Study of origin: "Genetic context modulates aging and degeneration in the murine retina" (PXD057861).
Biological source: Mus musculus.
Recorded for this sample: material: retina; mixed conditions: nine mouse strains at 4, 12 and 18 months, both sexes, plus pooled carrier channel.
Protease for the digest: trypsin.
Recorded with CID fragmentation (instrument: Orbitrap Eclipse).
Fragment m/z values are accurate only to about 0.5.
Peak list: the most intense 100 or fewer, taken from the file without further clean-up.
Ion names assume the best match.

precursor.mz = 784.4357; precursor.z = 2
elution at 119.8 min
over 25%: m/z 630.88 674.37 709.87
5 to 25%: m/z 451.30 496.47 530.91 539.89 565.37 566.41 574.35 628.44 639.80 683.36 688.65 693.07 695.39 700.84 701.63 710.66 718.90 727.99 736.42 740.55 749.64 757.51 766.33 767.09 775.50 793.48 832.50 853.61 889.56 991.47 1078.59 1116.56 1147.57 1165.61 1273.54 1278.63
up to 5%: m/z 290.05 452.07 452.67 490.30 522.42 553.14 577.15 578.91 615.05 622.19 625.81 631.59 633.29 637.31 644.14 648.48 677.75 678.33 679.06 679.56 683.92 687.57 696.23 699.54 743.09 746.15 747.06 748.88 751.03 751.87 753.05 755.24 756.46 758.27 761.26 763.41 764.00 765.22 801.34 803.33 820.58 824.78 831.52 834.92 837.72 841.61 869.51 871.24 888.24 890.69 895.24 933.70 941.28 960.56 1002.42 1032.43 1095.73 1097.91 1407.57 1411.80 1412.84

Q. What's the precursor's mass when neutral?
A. The neutral mass is 1566.857 Da, from (m/z − 1.00728) × 2.

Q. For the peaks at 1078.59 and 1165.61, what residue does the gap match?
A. The gap is 87.02, which matches serine (S), residue mass 87.03.

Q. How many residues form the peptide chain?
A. Residues: 13.

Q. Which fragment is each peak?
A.
290.05: y3
490.30: y5
678.33: y7
832.50: y9
889.56: y10
1116.56: y12
736.42: b4
793.48: b5
991.47: b7
1078.59: b8
1165.61: b9
1278.63: b10
757.51: y8-H2O
1147.57: b9-H2O

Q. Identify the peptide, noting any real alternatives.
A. [TMTpro]-FNLGGPTSSISAL (99%)

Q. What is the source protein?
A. Retinol-binding protein 3 (Rbp3, P49194), residues 1081 to 1093.

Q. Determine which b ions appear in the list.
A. b4, b5, b7, b8, b9 and b10.

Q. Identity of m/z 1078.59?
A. The m/z 1078.59 peak is b8, meaning the first 8 residues (FNLGGPTS), charge 1+.